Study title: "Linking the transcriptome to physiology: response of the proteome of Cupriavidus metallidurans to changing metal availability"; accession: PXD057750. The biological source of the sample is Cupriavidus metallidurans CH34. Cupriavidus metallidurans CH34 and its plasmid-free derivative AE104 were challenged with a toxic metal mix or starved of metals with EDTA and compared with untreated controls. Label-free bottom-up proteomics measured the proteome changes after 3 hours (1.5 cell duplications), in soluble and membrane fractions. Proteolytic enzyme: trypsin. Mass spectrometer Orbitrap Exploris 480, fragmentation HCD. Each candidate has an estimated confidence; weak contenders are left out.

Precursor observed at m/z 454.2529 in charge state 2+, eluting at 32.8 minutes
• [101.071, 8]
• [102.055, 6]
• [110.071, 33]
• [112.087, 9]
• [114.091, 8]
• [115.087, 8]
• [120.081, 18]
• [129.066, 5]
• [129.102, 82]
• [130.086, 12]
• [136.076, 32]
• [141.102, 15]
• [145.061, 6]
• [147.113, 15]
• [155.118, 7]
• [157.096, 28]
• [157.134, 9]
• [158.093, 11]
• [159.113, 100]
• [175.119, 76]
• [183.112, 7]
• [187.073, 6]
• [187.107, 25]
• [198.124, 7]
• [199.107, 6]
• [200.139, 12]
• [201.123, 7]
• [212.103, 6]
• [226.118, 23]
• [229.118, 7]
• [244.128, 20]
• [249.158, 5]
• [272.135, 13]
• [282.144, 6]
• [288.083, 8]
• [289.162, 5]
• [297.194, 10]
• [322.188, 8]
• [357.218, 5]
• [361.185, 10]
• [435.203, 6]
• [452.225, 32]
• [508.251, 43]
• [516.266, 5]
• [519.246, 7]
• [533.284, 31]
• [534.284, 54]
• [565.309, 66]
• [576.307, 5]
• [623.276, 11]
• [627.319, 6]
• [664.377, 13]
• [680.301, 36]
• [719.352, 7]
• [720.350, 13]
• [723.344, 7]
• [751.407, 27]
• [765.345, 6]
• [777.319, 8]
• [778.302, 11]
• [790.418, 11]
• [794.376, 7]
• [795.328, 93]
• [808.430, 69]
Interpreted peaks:
mz,ion
112.087,immonium R-NH3
129.102,a2
136.076,immonium Y
145.061,int GS
157.096,b2
158.093,y1-NH3
159.113,int SV-CO
175.119,y1
187.107,int SV
226.118,b3-H2O
244.128,b3
272.135,y2-NH3
289.162,y2
435.203,y3-NH3
452.225,y3
565.309,y4
664.377,y5
751.407,y6
790.418,y7-H2O
808.430,y7
Peptide: VGSVLYNR
Chance of being right: 99%
Other possibilities: none
PTMs: none | Molecular formula: C40H66N12O12 | Matched intensity: 52% | Measured neutral mass: 906.491 Da | Residues the ladder does not order: none